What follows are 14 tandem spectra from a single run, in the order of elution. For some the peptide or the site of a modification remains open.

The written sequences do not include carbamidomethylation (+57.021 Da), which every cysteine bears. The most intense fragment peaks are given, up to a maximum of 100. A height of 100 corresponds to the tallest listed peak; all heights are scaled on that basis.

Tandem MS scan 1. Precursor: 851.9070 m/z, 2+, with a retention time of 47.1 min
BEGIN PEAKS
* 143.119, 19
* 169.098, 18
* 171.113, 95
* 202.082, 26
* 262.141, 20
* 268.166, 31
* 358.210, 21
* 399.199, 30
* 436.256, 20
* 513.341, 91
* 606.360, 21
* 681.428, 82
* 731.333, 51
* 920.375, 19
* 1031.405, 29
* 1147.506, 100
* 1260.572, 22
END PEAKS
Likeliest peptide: VAASNIVQM(+31.99)KDDHDK
Posterior probability: 80%
Not ruled out: none of these, probability 20%
Precursor neutral mass: 1701.799 Da
Peak annotations: 143.119 a2, 171.113 b2, 202.082 internal SN, 262.141 y2, 399.199 y3, 731.333 y12++, 920.375 y7, 1031.405 y8-NH3, 1147.506 y9, 1260.572 y10

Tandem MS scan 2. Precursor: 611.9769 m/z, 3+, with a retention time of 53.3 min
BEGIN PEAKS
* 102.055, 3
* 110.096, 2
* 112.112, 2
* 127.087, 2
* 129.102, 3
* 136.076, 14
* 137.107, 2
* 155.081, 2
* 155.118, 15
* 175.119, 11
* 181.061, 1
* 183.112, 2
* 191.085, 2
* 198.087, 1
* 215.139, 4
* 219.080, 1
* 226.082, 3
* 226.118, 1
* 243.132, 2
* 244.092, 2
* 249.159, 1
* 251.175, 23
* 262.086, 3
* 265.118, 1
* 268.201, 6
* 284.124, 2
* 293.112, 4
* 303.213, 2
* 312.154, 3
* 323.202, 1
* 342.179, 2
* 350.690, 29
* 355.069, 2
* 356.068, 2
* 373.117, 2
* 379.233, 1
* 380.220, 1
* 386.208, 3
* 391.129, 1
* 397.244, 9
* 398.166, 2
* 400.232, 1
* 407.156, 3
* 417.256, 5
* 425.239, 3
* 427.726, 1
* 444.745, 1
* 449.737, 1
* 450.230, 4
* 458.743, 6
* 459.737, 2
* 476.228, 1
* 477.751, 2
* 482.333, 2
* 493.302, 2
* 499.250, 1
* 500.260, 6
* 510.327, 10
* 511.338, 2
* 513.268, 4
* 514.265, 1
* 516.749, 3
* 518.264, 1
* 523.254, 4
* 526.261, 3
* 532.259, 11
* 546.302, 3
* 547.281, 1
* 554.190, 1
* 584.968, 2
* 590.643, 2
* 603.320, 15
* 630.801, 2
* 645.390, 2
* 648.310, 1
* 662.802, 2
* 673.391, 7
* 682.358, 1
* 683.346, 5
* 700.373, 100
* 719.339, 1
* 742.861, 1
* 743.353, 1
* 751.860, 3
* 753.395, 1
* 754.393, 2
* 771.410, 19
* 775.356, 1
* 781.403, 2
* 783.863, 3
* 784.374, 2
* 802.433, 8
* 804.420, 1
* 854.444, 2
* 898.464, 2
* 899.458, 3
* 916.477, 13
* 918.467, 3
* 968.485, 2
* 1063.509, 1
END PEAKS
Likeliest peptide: (+26.02)-LKEIYENM(+15.99)APGENKR
Posterior probability: 85%
Not ruled out: none of these, probability 15%
Matched intensity: 82%; Bond coverage: 13 of 14; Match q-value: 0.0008; Taxon: Homo sapiens; Precursor neutral mass: 1832.909 Da
Peak annotations: 102.055 Imm-E, 112.112 a1, 127.087 internal PG-CO, 136.076 Imm-Y, 155.081 internal PG, 175.119 y1, 191.085 internal M(+15.99)A-CO, 215.139 internal EI-CO, 219.080 internal M(+15.99)A, 226.082 internal EN-H2O, 226.118 internal APG, 243.132 internal EI, 244.092 internal EN, 251.175 b2-NH3, 262.086 internal NM(+15.99), 265.118 internal YE-CO, 268.201 b2, 284.124 internal PGE, 293.112 internal YE, 303.213 y2, 342.179 y6-NH3++, 350.690 y6++, 373.117 internal ENM(+15.99)-H2O, 379.233 b3-H2O, 380.220 b3-NH3, 386.208 y7++, 391.129 internal ENM(+15.99), 397.244 b3, 398.166 internal PGEN, 400.232 y3-NH3, 407.156 internal YEN, 417.256 y3, 449.737 b7-H2O++, 450.230 b7-NH3++, 458.743 b7++, 482.333 a4, 493.302 b4-NH3, 510.327 b4, 516.749 y9++, 523.254 b8-H2O++, 526.261 internal PGENK, 532.259 b8++, 546.302 y4, 554.190 internal YENM(+15.99), 590.643 p-CH4SO+++, 603.320 y5, 630.801 y11-CH4SO++, 662.802 y11++, 673.391 b5, 682.358 y6-H2O, 683.346 y6-NH3, 700.373 y6, 719.339 y12++, 751.860 y13-CH4SO++, 753.395 y7-H2O, 771.410 y7, 775.356 y13-NH3++, 783.863 y13++, 802.433 b6, 854.444 y8-CH4SO, 898.464 b7-H2O, 899.458 b7-NH3, 916.477 b7, 968.485 y9-CH4SO, 1063.509 b8

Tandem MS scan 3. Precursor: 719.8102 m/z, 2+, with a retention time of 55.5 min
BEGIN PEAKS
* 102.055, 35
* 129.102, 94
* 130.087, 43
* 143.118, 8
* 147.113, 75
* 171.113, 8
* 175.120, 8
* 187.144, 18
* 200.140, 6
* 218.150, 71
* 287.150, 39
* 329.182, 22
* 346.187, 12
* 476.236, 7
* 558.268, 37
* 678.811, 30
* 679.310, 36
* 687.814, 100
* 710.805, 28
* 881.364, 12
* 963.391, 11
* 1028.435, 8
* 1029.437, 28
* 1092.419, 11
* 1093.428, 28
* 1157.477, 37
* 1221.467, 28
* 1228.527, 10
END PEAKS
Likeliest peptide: (+42.01)-FRPDM(+15.99)EEEEAK
Posterior probability: 90%
Matched intensity: 81%; Bond coverage: 6 of 10; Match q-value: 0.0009; Taxon: Homo sapiens; Precursor neutral mass: 1437.606 Da
Peak annotations: 102.055 Imm-E, 129.102 y1-H2O, 130.087 y1-NH3, 147.113 y1, 200.140 y2-H2O, 218.150 y2, 329.182 y3-H2O, 346.187 b2, 476.236 y4, 558.268 b4, 687.814 p-CH4SO++, 710.805 p-H2O++, 881.364 y7, 963.391 b7, 1028.435 b8-CH4SO, 1029.437 y9-CH4SO, 1092.419 b8, 1093.428 y9, 1157.477 b9-CH4SO, 1221.467 b9

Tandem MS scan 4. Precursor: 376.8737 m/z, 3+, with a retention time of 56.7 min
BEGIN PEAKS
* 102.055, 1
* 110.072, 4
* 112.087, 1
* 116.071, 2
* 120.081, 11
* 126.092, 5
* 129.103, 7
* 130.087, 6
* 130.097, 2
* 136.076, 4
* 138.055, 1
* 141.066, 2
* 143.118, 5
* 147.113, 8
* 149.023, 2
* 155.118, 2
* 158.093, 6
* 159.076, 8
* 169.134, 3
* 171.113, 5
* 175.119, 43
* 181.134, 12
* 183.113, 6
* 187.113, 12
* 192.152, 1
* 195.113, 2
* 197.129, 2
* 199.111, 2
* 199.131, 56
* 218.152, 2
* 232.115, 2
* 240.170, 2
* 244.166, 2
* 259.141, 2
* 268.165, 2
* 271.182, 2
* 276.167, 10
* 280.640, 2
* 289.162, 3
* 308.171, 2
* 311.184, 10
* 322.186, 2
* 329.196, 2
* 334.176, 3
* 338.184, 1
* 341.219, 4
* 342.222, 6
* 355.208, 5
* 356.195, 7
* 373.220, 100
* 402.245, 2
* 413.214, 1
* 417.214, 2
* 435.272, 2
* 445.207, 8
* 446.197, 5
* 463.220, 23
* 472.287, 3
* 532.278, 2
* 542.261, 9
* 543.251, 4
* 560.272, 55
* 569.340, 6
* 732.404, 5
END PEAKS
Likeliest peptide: (+42.01)-KYEPPVPTR
Posterior probability: 85%
Not ruled out: none of these, probability 15%
Matched intensity: 65%; Bond coverage: 8 of 8; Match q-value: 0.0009; Taxon: Homo sapiens; Precursor neutral mass: 1127.599 Da
Peak annotations: 102.055 Imm-E, 112.087 Imm-R-NH3, 136.076 Imm-Y, 143.118 a1, 158.093 y1-NH3, 159.076 b2-NH3++, 169.134 internal PV-CO, 171.113 b1, 175.119 y1, 187.113 y3++, 195.113 internal PP, 197.129 internal PV, 232.115 b3++, 259.141 y2-NH3, 276.167 y2, 280.640 b4++, 334.176 b2, 355.208 y3-H2O, 356.195 y3-NH3, 373.220 y3, 445.207 b3-H2O, 446.197 b3-NH3, 463.220 b3, 472.287 y4, 532.278 a4, 542.261 b4-H2O, 543.251 b4-NH3, 560.272 b4, 569.340 y5

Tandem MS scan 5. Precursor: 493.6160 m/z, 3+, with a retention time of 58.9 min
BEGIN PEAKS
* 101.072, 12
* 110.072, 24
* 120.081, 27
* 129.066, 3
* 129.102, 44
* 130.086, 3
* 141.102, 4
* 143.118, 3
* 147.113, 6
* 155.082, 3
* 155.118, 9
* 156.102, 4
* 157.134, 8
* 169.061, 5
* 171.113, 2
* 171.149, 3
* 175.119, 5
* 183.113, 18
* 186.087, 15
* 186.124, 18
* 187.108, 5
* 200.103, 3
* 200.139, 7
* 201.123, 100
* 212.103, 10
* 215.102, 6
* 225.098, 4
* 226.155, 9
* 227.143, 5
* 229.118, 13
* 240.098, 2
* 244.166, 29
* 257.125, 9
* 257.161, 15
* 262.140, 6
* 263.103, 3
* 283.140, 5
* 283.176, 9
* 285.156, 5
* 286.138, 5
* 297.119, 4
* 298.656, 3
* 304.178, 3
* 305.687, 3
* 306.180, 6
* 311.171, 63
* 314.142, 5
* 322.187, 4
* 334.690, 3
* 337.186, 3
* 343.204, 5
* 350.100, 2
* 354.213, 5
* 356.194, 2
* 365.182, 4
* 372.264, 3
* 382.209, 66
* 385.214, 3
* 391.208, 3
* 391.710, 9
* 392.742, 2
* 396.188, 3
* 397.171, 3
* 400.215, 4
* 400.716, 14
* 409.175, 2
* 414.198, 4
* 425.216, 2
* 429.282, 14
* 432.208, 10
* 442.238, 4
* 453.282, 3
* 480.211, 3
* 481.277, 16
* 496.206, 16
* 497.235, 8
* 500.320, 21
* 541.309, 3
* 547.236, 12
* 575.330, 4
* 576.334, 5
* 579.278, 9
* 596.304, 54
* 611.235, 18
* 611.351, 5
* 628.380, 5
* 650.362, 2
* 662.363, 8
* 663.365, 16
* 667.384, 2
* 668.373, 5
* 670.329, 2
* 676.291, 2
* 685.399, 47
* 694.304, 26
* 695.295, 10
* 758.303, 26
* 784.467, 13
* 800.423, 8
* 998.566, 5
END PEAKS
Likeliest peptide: (+26.02)-VGQAVDVVGQAGKPK
Posterior probability: 90%
Matched intensity: 49%; Bond coverage: 13 of 14; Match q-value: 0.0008; Taxon: Homo sapiens; Precursor neutral mass: 1477.826 Da
Peak annotations: 101.072 Imm-Q, 129.102 y1-H2O, 130.086 y1-NH3, 147.113 y1, 155.118 a2, 183.113 b2, 226.155 y2-H2O, 244.166 y2, 257.125 internal GQA, 257.161 internal AGK, 283.176 a3, 285.156 internal VGQ, 286.138 internal AVD, 306.180 y6-NH3++, 311.171 b3, 334.690 y7-NH3++, 343.204 y7++, 354.213 a4, 356.194 internal GQAV, 365.182 b4-NH3, 372.264 y3, 382.209 b4, 392.742 y8++, 414.198 internal QAVD, 429.282 y4, 453.282 a5, 481.277 b5, 500.320 y5, 579.278 b6-NH3, 596.304 b6, 611.351 y6-NH3, 628.380 y6, 668.373 y7-NH3, 685.399 y7, 784.467 y8, 998.566 y10

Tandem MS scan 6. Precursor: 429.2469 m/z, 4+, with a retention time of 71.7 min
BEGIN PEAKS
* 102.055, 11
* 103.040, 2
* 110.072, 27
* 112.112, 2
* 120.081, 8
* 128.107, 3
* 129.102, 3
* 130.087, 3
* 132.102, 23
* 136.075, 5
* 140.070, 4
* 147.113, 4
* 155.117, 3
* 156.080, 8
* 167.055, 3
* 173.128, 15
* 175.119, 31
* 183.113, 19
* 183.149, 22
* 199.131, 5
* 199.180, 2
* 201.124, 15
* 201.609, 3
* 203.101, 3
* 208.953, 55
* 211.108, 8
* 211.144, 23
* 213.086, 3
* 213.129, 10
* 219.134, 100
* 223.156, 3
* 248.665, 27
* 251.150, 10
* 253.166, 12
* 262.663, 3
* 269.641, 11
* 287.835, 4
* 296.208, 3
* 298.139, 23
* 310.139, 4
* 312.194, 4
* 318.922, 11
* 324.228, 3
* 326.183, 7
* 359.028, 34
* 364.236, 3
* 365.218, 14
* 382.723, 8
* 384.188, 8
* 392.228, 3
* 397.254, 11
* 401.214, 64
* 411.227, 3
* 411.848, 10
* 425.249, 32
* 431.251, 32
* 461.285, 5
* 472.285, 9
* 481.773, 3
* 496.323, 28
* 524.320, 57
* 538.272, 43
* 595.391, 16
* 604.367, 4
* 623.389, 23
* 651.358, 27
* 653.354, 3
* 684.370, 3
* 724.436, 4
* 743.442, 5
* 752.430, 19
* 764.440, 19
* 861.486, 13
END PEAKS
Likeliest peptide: (+26.02)-LREVVETPLLHPER
Posterior probability: 85%
Not ruled out: none of these, probability 15%
Matched intensity: 56%; Bond coverage: 11 of 13; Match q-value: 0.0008; Taxon: Homo sapiens; Precursor neutral mass: 1712.958 Da
Peak annotations: 102.055 Imm-E, 110.072 Imm-H, 112.112 a1, 175.119 y1, 183.149 internal PL-CO, 211.144 internal PL, 213.129 b3++, 223.156 internal LH-CO, 251.150 internal LH, 262.663 b4++, 269.641 y4++, 287.835 y7+++, 296.208 b2, 312.194 b5++, 324.228 internal PLL, 326.183 y5++, 364.236 internal LLH, 382.723 y6++, 384.188 y3-NH3, 397.254 a3, 401.214 y3, 425.249 b3, 431.251 y7++, 461.285 internal PLLH, 481.773 y8++, 496.323 a4, 524.320 b4, 538.272 y4, 595.391 a5, 623.389 b5, 651.358 y5, 724.436 a6, 752.430 b6, 764.440 y6, 861.486 y7

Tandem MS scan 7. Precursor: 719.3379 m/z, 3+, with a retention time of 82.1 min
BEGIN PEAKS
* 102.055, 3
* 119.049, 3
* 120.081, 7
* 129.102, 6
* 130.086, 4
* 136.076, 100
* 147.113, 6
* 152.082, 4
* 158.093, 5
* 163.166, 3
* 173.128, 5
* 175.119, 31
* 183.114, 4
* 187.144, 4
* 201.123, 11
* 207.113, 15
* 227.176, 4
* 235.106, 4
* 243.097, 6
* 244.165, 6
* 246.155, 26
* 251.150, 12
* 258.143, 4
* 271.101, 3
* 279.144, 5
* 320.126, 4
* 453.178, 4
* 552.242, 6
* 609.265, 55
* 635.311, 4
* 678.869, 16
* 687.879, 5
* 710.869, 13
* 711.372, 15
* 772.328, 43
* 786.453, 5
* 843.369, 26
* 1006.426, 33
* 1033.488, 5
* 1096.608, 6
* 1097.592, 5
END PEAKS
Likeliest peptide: ISGATFSVGSGSVYAYGVM(+31.99)DR
Posterior probability: 40%
Not ruled out: none of these, probability 60%
Precursor neutral mass: 2154.992 Da
Peak annotations: 120.081 Imm-F, 136.076 Imm-Y, 158.093 y1-NH3, 173.128 a2, 175.119 y1, 183.114 b2-H2O, 201.123 b2, 207.113 internal FS-CO, 235.106 internal FS, 258.143 b3, 320.126 internal GVM(+31.99), 453.178 y3, 552.242 y4, 609.265 y5, 772.328 y6, 843.369 y7, 1006.426 y8, 1033.488 b12-H2O

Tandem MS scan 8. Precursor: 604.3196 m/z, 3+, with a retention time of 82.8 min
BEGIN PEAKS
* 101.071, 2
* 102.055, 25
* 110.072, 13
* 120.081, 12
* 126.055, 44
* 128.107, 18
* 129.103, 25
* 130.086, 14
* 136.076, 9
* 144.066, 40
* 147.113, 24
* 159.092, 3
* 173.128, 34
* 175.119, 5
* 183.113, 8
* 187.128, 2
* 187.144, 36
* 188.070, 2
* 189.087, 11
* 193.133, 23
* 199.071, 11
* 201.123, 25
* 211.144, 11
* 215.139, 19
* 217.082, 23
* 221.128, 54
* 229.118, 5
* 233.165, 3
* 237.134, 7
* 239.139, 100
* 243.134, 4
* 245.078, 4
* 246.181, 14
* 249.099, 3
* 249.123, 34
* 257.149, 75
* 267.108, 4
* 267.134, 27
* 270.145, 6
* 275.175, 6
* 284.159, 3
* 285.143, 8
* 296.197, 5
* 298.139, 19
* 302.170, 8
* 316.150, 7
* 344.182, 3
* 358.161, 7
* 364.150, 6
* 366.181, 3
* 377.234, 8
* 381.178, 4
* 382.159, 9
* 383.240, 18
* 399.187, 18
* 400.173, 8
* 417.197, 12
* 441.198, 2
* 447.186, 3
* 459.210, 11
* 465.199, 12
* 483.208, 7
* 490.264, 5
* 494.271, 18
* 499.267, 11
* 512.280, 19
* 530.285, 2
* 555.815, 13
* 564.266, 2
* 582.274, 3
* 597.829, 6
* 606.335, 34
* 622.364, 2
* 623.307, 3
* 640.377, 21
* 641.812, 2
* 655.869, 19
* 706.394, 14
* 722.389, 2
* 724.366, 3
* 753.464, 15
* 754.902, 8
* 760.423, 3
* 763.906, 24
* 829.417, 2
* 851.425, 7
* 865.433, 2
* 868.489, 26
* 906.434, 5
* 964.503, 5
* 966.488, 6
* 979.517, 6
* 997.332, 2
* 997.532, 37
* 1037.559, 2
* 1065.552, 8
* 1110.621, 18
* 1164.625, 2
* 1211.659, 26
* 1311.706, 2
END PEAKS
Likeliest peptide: (+42.01)-ELDTVTLEDIKEHVK
Posterior probability: 50%
Not ruled out: none of these, probability 50%
Precursor neutral mass: 1809.937 Da
Peak annotations: 102.055 Imm-E, 110.072 Imm-H, 129.103 y1-H2O, 130.086 y1-NH3, 144.066 a1, 147.113 y1, 173.128 internal TV-CO, 183.113 internal TV-H2O, 187.144 internal TL-CO, 189.087 internal DT-CO, 199.071 internal DT-H2O, 201.123 internal TV, 215.139 internal TL, 217.082 internal DT, 229.118 internal LD, 237.134 internal HV, 243.134 internal LE, 245.078 internal ED, 246.181 y2, 249.099 internal EH-H2O, 257.149 a2, 267.108 internal EH, 267.134 b2-H2O, 284.159 internal TVT-H2O, 285.143 b2, 298.139 internal DTV-H2O, 302.170 internal TVT, 316.150 internal DTV, 344.182 internal TLE, 358.161 internal LED, 377.234 y6++, 382.159 b3-H2O, 383.240 y3, 400.173 b3, 417.197 internal DTVT, 459.210 internal TLED, 483.208 b4-H2O, 490.264 y8-H2O++, 494.271 y4-H2O, 499.267 y8++, 512.280 y4, 555.815 y9++, 582.274 b5-H2O, 606.335 y10++, 622.364 y5-H2O, 640.377 y5, 655.869 y11++, 706.394 y12++, 753.464 y6, 754.902 y13-H2O++, 763.906 y13++, 868.489 y7, 979.517 y8-H2O, 997.532 y8, 1110.621 y9, 1211.659 y10

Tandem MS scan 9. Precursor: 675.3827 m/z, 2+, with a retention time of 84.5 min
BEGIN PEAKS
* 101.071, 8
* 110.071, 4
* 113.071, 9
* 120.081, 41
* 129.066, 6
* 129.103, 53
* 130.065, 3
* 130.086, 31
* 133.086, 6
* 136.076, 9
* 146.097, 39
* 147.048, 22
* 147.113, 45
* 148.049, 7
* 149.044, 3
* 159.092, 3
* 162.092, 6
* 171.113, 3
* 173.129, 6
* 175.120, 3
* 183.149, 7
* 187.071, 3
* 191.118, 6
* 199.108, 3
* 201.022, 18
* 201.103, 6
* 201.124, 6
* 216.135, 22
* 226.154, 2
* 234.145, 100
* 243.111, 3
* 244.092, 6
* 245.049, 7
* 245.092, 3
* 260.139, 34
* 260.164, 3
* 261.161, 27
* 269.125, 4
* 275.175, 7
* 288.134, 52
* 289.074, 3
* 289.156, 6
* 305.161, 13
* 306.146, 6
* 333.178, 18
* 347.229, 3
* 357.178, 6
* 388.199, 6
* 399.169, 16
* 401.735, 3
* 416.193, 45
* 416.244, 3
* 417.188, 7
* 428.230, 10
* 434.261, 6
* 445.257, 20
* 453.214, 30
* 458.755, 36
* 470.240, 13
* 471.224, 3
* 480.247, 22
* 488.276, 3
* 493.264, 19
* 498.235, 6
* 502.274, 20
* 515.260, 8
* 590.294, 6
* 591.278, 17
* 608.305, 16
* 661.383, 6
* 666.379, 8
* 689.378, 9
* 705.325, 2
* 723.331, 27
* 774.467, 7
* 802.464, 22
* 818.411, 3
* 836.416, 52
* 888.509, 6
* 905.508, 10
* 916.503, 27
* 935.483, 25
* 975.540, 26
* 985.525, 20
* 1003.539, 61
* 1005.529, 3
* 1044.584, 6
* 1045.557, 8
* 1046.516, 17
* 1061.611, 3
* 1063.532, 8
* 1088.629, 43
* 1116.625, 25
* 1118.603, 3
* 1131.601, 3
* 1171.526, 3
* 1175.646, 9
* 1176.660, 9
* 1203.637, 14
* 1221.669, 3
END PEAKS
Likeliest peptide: (+26.02)-YVRPFLNSISK
Posterior probability: 80%
Not ruled out: none of these, probability 20%
Precursor neutral mass: 1348.751 Da
Peak annotations: 120.081 Imm-F, 129.103 y1-H2O, 130.086 y1-NH3, 136.076 Imm-Y, 147.113 y1, 162.092 a1, 173.129 internal SI-CO, 201.124 internal SI, 216.135 y2-H2O, 234.145 y2, 261.161 a2, 289.156 b2, 347.229 y3, 401.735 b6++, 428.230 b3-NH3, 434.261 y4, 445.257 b3, 458.755 b7++, 493.264 b8-H2O++, 502.274 b8++, 661.383 y6, 666.379 p-H2O++, 689.378 b5, 774.467 a6, 802.464 b6, 888.509 a7, 905.508 y8, 916.503 b7, 975.540 a8, 985.525 b8-H2O, 1003.539 b8, 1044.584 y9-NH3, 1061.611 y9, 1088.629 a9, 1116.625 b9, 1203.637 b10

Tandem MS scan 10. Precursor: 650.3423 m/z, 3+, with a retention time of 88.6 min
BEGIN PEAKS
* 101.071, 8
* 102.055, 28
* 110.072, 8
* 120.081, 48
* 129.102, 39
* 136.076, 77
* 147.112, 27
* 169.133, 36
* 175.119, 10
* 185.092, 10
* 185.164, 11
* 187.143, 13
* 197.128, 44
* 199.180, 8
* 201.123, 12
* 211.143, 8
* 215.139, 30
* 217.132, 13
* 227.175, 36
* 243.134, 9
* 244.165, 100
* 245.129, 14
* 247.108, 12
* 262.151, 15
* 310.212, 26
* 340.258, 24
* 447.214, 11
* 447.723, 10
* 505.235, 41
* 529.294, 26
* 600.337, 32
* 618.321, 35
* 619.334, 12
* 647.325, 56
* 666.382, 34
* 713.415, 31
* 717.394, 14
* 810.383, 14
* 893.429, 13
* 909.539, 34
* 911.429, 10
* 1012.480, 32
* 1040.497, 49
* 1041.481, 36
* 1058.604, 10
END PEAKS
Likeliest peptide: (+26.02)-RFGPYYTEPVIAGLDPK
Posterior probability: 75%
Not ruled out: none of these, probability 25%
Precursor neutral mass: 1948.005 Da
Peak annotations: 102.055 Imm-E, 120.081 Imm-F, 129.102 y1-H2O, 136.076 Imm-Y, 147.112 y1, 169.133 internal PV-CO, 197.128 internal PV, 244.165 y2, 310.212 internal PVI, 447.214 b7-H2O++, 529.294 y5, 600.337 y6, 619.334 a5, 647.325 b5, 713.415 y7, 810.383 b6, 893.429 b7-H2O, 909.539 y9, 911.429 b7, 1012.480 a8, 1040.497 b8

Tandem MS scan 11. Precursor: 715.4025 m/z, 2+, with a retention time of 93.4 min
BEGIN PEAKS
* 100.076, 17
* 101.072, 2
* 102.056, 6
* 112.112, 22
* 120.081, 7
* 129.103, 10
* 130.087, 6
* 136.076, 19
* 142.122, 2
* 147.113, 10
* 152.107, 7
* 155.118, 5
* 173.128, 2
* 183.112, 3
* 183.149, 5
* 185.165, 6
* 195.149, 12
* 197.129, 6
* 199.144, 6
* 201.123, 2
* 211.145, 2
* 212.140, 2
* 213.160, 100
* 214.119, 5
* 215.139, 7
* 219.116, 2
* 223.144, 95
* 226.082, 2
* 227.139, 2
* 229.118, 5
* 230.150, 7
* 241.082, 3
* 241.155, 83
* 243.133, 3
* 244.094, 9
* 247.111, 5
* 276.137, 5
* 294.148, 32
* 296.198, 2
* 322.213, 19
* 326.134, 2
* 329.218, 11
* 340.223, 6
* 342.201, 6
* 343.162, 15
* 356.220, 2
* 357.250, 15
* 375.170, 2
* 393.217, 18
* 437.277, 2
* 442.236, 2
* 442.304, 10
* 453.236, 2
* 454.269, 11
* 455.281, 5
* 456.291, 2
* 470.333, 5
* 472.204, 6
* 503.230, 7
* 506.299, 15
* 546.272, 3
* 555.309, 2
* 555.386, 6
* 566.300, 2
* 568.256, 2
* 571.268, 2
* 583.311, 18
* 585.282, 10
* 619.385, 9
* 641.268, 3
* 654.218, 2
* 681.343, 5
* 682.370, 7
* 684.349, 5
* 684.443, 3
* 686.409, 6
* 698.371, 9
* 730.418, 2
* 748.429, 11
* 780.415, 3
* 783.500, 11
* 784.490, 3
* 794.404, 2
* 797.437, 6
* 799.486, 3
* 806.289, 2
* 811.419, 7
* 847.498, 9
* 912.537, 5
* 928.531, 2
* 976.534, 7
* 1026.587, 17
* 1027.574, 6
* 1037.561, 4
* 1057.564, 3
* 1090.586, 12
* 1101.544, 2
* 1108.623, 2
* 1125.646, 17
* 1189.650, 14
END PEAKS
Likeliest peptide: (+26.02)-ITVNEVELLVM(+15.99)K
Posterior probability: 90%
Matched intensity: 75%; Bond coverage: 10 of 11; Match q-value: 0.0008; Taxon: Homo sapiens; Precursor neutral mass: 1428.790 Da
Peak annotations: 102.056 Imm-E, 112.112 a1, 129.103 y1-H2O, 130.087 y1-NH3, 147.113 y1, 173.128 internal TV-CO, 183.112 internal TV-H2O, 201.123 internal TV, 213.160 a2, 214.119 internal VN, 215.139 internal EL-CO, 219.116 internal VM(+15.99)-CO, 223.144 b2-H2O, 226.082 internal NE-H2O, 229.118 internal EV, 230.150 y2-CH4SO, 241.155 b2, 243.133 internal EL, 244.094 internal NE, 247.111 internal VM(+15.99), 276.137 y2-H2O, 294.148 y2, 322.213 b3-H2O, 329.218 y3-CH4SO, 340.223 b3, 342.201 internal VEL, 343.162 internal VNE, 356.220 internal ELL, 393.217 y3, 442.304 y4-CH4SO, 454.269 b4, 472.204 internal NEVE, 506.299 y4, 555.386 y5-CH4SO, 583.311 b5, 619.385 y5, 682.370 b6, 730.418 y6-H2O, 748.429 y6, 783.500 y7-CH4SO, 794.404 b7-NH3, 811.419 b7, 847.498 y7, 912.537 y8-CH4SO, 976.534 y8, 1026.587 y9-CH4SO, 1090.586 y9, 1125.646 y10-CH4SO, 1189.650 y10

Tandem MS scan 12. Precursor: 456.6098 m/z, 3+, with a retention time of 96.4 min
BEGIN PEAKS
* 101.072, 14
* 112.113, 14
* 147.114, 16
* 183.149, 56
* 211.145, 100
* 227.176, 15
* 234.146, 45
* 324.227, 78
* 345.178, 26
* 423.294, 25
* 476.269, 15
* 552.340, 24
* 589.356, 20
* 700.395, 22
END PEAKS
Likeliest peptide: (+26.02)-ALLVEVQLLESK
Posterior probability: 90%
Matched intensity: 97%; Bond coverage: 8 of 11; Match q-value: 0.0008; Taxon: Homo sapiens; Precursor neutral mass: 1366.808 Da
Peak annotations: 101.072 Imm-Q, 147.114 y1, 183.149 a2, 211.145 b2, 227.176 internal LL, 234.146 y2, 324.227 b3, 345.178 y3-H2O, 423.294 b4, 476.269 y4, 552.340 b5, 589.356 y5, 700.395 y6-NH3

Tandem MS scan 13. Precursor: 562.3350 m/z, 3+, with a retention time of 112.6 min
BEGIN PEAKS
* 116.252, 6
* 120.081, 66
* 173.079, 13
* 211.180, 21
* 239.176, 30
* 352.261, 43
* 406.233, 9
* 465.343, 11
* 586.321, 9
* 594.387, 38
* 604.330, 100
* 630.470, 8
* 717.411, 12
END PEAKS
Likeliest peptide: (+26.02)-LVLLELNFLPTTGTK
Posterior probability: 90%
Matched intensity: 93%; Bond coverage: 7 of 14; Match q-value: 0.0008; Taxon: Homo sapiens; Precursor neutral mass: 1683.983 Da
Peak annotations: 120.081 Imm-F, 211.180 a2, 239.176 b2, 352.261 b3, 406.233 y4, 465.343 b4, 586.321 y6-H2O, 594.387 b5, 604.330 y6, 717.411 y7

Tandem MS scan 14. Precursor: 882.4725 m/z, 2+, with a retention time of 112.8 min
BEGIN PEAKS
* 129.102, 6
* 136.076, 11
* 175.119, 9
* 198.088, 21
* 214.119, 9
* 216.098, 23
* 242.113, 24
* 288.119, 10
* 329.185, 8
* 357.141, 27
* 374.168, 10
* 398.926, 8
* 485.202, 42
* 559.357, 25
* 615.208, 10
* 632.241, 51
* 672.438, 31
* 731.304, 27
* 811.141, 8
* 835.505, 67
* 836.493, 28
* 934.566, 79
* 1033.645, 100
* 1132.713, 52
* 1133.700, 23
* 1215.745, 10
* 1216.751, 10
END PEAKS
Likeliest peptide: (+26.02)-TNDQM(+15.99)VVVYLASLIR
Posterior probability: 85%
Not ruled out: none of these, probability 15%
Matched intensity: 80%; Bond coverage: 10 of 14; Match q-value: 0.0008; Taxon: Homo sapiens; Precursor neutral mass: 1762.930 Da
Peak annotations: 136.076 Imm-Y, 175.119 y1, 214.119 a2, 242.113 b2, 357.141 b3, 485.202 b4, 559.357 y5, 615.208 b5-NH3, 632.241 b5, 672.438 y6, 731.304 b6, 835.505 y7, 934.566 y8, 1033.645 y9, 1132.713 y10, 1215.745 y11-CH4SO, 1216.751 y11-CH4SO isotope

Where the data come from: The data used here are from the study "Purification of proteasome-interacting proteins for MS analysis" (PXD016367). Species: Homo sapiens. Formaldehyde cross-linking, lysis with bortezomib, anti-FLAG agarose pull-down, 3xFLAG peptide elution, decrosslinking in LDS buffer, short SDS-PAGE, in-gel trypsin digestion, LC-MS/MS on Q Exactive. The proteins were cleaved with trypsin. Instrument used: Q Exactive. Fragmentation used: HCD.